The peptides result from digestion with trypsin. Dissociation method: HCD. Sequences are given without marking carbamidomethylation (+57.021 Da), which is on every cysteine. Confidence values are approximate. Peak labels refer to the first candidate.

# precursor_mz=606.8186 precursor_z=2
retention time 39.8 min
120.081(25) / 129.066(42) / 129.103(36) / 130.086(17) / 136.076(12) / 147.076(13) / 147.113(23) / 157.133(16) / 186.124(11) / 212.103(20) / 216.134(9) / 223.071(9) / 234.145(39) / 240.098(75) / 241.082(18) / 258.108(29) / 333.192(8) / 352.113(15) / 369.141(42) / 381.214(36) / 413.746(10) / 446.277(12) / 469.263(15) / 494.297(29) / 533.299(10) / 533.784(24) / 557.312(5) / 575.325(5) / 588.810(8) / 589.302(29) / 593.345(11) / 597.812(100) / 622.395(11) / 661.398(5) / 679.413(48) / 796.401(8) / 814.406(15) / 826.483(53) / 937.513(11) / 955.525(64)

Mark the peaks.
  147.113 y1 +K
  234.145 y2 +S
  381.214 y3 +F
  494.297 y4 +L
  622.395 y5 +K
  679.413 y6 +G
  826.483 y7 +F
  413.746 y7(2+)
  955.525 y8 +E
  258.108 b2 +EQ
  129.103 y1-18
  130.086 y1-17
  216.134 y2-18
  661.398 y6-18
  937.513 y8-18
  469.263 y8-18(2+)
  533.784 y9-17(2+)
  240.098 b2-18
  241.082 b2-17
  369.141 b3-18
  814.406 b7-18
  597.812 prec-18(2+)
  186.124 int(GK)
  333.192 int(FGK)
  446.277 int(FGKL)
  120.081 imm F

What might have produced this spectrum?
EQEFGKLFSK [almost certain]